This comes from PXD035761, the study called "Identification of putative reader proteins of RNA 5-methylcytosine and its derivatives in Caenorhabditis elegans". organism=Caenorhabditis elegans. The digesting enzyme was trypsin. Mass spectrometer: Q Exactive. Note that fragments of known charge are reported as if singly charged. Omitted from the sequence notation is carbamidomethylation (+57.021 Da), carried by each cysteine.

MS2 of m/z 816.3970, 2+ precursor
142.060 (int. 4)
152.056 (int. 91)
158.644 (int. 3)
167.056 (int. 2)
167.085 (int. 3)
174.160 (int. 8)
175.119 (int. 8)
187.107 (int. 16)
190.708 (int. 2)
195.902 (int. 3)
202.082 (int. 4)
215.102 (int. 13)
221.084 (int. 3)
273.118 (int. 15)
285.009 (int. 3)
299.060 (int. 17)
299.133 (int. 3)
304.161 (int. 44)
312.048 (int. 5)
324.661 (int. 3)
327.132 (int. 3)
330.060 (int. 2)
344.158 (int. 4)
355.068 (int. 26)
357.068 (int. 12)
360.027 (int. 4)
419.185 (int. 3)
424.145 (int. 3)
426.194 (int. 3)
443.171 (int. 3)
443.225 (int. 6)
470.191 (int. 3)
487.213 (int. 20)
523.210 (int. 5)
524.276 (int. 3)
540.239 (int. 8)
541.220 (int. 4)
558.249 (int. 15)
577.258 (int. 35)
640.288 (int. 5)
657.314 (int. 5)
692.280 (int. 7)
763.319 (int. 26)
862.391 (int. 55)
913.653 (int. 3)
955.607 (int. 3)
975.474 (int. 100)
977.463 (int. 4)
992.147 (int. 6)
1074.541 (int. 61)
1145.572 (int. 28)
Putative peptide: DVSNAAVIVADSADER - 99%
Elemental formula: C66H110N20O28; Intensity explained: 67%; Cleavages seen: 11 of 15; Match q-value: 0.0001; Source protein: Lipid droplet localized protein (ldp-1, Q9GZE9); Position in protein: 58-73; Organism: Caenorhabditis elegans; Measured neutral mass: 1630.779 Da
Peak identities: {"175.119": "y1", "187.107": "a2", "202.082": "int SN", "215.102": "b2", "273.118": "int SNA", "304.161": "y2", "344.158": "int SNAA", "419.185": "y3", "470.191": "b5-NH3", "487.213": "b5", "540.239": "b6-H2O", "541.220": "b6-NH3", "558.249": "b6", "577.258": "y5", "640.288": "b7-NH3", "657.314": "b7", "692.280": "y6", "763.319": "y7", "862.391": "y8", "975.474": "y9", "1074.541": "y10", "1145.572": "y11"}